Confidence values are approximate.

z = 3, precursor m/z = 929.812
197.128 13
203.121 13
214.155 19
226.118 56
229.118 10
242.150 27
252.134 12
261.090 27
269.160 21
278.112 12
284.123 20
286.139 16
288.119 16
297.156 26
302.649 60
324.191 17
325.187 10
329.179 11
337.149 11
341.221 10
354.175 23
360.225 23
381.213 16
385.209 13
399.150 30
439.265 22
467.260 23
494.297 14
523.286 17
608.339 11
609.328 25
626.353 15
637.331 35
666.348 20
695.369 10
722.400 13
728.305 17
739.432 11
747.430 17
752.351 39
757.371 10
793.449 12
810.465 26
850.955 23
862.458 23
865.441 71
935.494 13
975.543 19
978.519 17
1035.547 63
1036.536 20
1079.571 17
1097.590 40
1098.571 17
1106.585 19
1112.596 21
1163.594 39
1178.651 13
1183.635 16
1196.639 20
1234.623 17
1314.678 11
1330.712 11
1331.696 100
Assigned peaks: 214.155 is a2; 226.118 is int PAG; 229.118 is int LD; 242.150 is b2; 261.090 is int ME; 278.112 is int NY; 286.139 is int GLD; 288.119 is int TGE; 297.156 is int PAGA; 324.191 is b3-NH3; 341.221 is b3; 354.175 is int PAGAG; 360.225 is y3; 381.213 is b4-NH3; 385.209 is int VGLD; 467.260 is int PAGAGI; 494.297 is b5-NH3; 523.286 is y4; 608.339 is b6-H2O; 609.328 is b6-NH3; 626.353 is b6; 637.331 is y5; 666.348 is y13++; 722.400 is b7-NH3; 739.432 is b7; 752.351 is y6; 793.449 is b8-NH3; 810.465 is b8; 865.441 is y7; 978.519 is y8; 1035.547 is y9; 1079.571 is b11-H2O; 1097.590 is b11; 1106.585 is y10; 1163.594 is y11; 1178.651 is b12-H2O; 1196.639 is b12; 1234.623 is y12; 1314.678 is y13-NH3; 1331.696 is y13
Putative peptide: QLVGLDLATGEVMEPAGAGILDNYNVK [0.99]
Modified residues: none | Chemical formula: C122H199N31O41S | Calculated mass: 2786.4160 Da | Share of listed intensity explained: 69% | Bond coverage: 18 of 26 | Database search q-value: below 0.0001 | Order not shown by the fragments: Q1-L2, G4-D6, T9-E11, M13-E14, N25-K27

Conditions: The sample comes from Echinococcus multilocularis. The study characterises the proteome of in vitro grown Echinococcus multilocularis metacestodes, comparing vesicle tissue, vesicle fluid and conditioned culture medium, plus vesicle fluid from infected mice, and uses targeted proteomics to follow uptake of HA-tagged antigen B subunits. Conditions of this sample: material: metacestode vesicle tissue; method: nanoLC C18, Q Exactive, data-dependent label-free. Proteolytic enzyme: trypsin. Dissociation method: HCD.